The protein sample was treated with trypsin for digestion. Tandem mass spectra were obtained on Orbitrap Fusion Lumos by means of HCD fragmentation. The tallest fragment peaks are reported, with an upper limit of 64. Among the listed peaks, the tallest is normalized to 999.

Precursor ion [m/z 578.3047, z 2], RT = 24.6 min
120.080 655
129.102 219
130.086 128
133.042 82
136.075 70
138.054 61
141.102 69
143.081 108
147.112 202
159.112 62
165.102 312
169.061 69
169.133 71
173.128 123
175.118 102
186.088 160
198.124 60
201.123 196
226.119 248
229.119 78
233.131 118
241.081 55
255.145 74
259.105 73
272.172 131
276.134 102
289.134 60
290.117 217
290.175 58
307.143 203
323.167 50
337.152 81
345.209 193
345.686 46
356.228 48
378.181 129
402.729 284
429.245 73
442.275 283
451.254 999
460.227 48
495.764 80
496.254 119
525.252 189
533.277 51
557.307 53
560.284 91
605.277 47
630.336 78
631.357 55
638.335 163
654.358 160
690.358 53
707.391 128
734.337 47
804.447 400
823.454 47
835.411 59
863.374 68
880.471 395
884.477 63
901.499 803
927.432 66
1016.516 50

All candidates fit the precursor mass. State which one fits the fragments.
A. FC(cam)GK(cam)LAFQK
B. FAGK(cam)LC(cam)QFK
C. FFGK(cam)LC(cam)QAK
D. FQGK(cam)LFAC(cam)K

Best fit: D

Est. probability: 90%
Marked peaks: 120.080 -> F immonium, 129.102 -> y1-H2O, 130.086 -> y1-NH3, 133.042 -> C(cam) immonium, 147.112 -> y1, 259.105 -> b2-NH3, 276.134 -> b2, 289.134 -> y2-H2O, 290.117 -> y2-NH3, 307.143 -> y2, 356.228 -> GK(cam)L internal, 378.181 -> y3, 496.254 -> b8-H2O++, 525.252 -> y4, 631.357 -> b5, 638.335 -> y5, 823.454 -> y6, 880.471 -> y7